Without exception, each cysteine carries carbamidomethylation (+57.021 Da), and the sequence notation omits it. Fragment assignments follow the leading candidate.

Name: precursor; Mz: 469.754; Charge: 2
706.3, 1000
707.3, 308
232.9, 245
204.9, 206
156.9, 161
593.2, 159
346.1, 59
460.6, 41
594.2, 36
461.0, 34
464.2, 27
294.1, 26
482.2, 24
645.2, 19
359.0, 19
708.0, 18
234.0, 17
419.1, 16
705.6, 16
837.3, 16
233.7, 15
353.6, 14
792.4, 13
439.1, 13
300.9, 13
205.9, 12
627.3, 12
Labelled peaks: 294.1: y2 +FK | 464.2: y4 +GI | 593.2: y5 +E | 706.3: y6 +I | 232.9: b2 +TM | 346.1: b3 +I | 645.2: b6 +EGI | 627.3: b6-H2O | 204.9: a2 | 460.6: precursor-H2O++ | 594.2: y5 M+1 | 707.3: y6 M+1
First choice: TMIEGIFK
Confidence: confident, 99%
Matched intensity: 84%
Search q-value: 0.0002
Residues the ladder does not order: T1-M2, G5-I6, F7-K8

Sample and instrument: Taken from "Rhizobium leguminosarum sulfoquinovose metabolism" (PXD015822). Taxon: Rhizobium cf. leguminosarum. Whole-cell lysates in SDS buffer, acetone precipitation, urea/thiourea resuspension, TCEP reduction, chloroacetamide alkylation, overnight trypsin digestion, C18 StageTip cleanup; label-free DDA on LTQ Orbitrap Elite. Recorded for this sample: material: whole cell lysate; treatment: sulfoquinovose. The proteins were cleaved with trypsin. Data were collected with CID fragmentation on LTQ Orbitrap Elite. Fragment tolerance: 0.5 m/z.